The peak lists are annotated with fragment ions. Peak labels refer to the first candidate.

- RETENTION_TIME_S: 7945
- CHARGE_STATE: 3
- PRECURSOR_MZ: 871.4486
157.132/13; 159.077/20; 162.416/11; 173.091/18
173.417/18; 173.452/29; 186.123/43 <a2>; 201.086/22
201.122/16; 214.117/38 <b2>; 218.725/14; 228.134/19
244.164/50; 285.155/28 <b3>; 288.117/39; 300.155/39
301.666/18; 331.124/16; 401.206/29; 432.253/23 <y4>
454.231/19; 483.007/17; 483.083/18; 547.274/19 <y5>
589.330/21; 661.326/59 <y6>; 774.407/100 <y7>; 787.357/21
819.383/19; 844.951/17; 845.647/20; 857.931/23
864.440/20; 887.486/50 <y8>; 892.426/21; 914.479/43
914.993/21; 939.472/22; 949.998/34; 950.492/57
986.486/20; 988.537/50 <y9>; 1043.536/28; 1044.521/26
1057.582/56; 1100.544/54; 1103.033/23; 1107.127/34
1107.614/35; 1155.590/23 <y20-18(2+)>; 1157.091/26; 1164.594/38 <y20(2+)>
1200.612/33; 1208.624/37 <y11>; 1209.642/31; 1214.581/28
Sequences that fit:
1. NVAPEQVKDYLFGYTIINDVSAR | 90%
Mods: none
Formula: C118H182N30O37
Monoisotopic mass: 2611.3282 Da
Precursor mass error: -1.6 ppm
Intensity explained: 31%
Bonds covered: 9 of 22
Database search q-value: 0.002
Source protein: FAH family protein (CLOSTASPAR_06456, C0DB00)
Taxon: [Clostridium] asparagiforme
Precursor neutral mass: 2611.324 Da
Residues whose order the peaks leave open: N1-V2, P4-F12, G13-Y14, V20-R23

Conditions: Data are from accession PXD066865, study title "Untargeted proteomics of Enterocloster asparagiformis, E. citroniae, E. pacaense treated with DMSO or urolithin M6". The sample: material: cell lysate; treatment: vehicle (DMSO); time: 4 h. Proteins were digested with trypsin. Instrument for these spectra: Orbitrap Fusion.